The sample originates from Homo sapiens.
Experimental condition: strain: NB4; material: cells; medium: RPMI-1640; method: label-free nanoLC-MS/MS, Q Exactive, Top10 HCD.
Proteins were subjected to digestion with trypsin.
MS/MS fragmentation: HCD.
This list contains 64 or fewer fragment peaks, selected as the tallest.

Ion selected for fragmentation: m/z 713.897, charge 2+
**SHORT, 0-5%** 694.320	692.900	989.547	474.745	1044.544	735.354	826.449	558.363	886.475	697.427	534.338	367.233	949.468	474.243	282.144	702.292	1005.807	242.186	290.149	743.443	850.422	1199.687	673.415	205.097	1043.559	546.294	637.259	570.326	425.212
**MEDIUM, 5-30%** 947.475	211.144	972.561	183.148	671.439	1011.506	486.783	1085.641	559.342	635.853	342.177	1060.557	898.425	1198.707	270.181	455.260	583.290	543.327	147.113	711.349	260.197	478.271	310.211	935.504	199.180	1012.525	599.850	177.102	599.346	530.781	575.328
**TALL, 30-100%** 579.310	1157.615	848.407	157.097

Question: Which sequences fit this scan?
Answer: (+43.01)-LLPLVHQC(+57.02)YLK (prob. 0.99)

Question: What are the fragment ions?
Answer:
m/z 147.113: y1 +K
m/z 260.197: y2 +L
m/z 583.290: y4 +C(+57.02)Y
m/z 711.349: y5 +Q
m/z 848.407: y6 +H
m/z 947.475: y7 +V
m/z 474.243: y7 2+
m/z 1060.557: y8 +L
m/z 530.781: y8 2+
m/z 1157.615: y9 +P
m/z 579.310: y9 2+
m/z 635.853: y10 2+ +L
m/z 157.097: b1 +(+43.01)-L
m/z 270.181: b2 +L
m/z 367.233: b3 +P
m/z 694.320: y5-NH3
m/z 242.186: a2
m/z 183.148: int(LP-CO)
m/z 211.144: int(LP)
m/z 310.211: int(PLV)
m/z 575.328: int(PLVHQ)
m/z 474.745: y7 2+ isotope

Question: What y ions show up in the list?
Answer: y1, y2, y4, y5, y6, y7, y8, y9 and y10.

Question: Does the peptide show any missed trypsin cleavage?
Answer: The peptide contains none.